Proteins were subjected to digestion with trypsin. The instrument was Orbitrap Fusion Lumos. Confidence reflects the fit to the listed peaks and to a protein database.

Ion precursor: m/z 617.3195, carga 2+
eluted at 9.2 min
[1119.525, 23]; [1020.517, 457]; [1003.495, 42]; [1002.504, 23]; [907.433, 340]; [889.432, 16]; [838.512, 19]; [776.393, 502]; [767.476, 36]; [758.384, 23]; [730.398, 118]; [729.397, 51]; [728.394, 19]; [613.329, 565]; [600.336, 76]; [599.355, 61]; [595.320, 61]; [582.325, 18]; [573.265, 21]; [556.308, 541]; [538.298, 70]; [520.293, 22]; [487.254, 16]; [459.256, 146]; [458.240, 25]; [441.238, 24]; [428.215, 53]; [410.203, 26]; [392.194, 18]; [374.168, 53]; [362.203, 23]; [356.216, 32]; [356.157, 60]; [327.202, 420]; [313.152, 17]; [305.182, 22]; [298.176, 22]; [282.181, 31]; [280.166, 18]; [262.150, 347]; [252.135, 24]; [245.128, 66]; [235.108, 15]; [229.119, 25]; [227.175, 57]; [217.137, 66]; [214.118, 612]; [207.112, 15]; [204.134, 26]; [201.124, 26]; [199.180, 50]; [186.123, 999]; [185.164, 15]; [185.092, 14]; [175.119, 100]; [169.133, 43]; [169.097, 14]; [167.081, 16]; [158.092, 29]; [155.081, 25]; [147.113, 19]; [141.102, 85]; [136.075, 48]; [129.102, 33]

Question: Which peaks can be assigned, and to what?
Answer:
  129.10 y1-H2O
  136.08 immonium Y
  147.11 y1
  155.08 internal GP
  186.12 a2
  204.13 y2
  214.12 b2
  252.14 internal GPP
  305.18 y3
  313.15 internal PGTG
  327.20 b3
  362.20 y4
  410.20 internal PPGTG
  458.24 b4
  459.26 y5
  538.30 y6-H2O
  556.31 y6
  595.32 y7-H2O
  613.33 y7
  758.38 y8-H2O
  776.39 y8
  907.43 y9
  1002.50 y10-H2O
  1003.50 y10-NH3
  1020.52 y10

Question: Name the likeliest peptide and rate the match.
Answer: NVLMYGPPGTGK
Estimated confidence: firm

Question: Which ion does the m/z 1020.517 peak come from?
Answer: For m/z 1020.517, the assignment is y10: the last 10 residues (LMYGPPGTGK), charge 1+.

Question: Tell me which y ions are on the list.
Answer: y1, y2, y3, y4, y5, y6, y7, y8, y9 and y10.

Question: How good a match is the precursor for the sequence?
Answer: The error is +1.7 ppm, given a calculated m/z of 617.3184.